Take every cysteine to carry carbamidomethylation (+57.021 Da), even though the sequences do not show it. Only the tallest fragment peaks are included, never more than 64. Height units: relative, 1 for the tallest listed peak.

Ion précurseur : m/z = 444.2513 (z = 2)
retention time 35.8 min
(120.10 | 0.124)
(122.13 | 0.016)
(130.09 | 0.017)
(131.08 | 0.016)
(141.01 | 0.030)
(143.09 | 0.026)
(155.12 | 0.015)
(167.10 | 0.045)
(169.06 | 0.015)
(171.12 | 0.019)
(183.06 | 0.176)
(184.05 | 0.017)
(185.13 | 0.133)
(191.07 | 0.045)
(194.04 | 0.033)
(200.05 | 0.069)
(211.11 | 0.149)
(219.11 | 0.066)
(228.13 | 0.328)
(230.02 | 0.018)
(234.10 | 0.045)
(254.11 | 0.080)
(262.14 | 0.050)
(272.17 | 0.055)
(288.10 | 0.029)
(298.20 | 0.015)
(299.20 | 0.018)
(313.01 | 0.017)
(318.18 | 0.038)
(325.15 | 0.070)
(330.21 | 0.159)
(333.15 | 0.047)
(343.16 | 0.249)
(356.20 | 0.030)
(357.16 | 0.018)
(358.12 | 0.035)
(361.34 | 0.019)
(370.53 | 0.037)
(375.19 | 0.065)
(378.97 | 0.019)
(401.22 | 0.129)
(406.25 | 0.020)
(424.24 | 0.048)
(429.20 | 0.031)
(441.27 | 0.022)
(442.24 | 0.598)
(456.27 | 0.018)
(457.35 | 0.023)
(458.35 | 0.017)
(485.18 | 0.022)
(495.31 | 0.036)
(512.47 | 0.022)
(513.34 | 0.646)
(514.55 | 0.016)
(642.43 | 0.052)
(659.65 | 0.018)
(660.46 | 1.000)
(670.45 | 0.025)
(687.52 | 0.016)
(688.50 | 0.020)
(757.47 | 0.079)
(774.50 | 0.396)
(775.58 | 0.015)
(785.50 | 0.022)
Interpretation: LNFAVASR[Label:13C(6)15N(4)], 0.99
Calculated mass: 886.4900 Da
Precursor mass error: -2.2 ppm
Intensity explained: 75%
Backbone bonds with an ion: 7 of 7
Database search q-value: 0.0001
Source protein: Protein disulfide-isomerase A3 (PDIA3, P30101)
Organism: Homo sapiens
Peak identities:
y6: 660.46
y5: 513.34
y4: 442.24
y7: 774.50
b2: 228.13
y3: 343.16
b2-NH3: 211.11
y1: 185.13
immonium F: 120.10
y2-H2O: 254.11
y7-NH3: 757.47
y3-H2O: 325.15
a2: 200.05
b3: 375.19
y2: 272.17
y6-H2O: 642.43
y4-H2O: 424.24
y1-H2O: 167.10
y5-H2O: 495.31
b3-NH3: 358.12
b4-NH3: 429.20
y7 iso1: 775.58

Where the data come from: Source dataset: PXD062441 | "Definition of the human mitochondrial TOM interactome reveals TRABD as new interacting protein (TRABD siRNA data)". Sample source (organism): Homo sapiens. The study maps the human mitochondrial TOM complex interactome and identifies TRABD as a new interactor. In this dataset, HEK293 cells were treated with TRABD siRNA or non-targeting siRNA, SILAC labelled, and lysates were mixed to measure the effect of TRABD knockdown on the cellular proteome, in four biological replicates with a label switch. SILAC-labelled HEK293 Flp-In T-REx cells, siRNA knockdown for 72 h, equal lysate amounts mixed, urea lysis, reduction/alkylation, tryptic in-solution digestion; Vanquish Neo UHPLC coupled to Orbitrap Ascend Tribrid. Sample conditions: strain: HEK293 Flp-In T-REx; material: whole cell lysate; medium: SILAC DMEM high glucose with 10% dialyzed FBS; time: 72 h after siRNA transfection; silac mix: TRABD siRNA versus non-targeting siRNA. Digestion was done with trypsin. Measured on Orbitrap Ascend (HCD). Fragment m/z values are accurate only to about 0.5.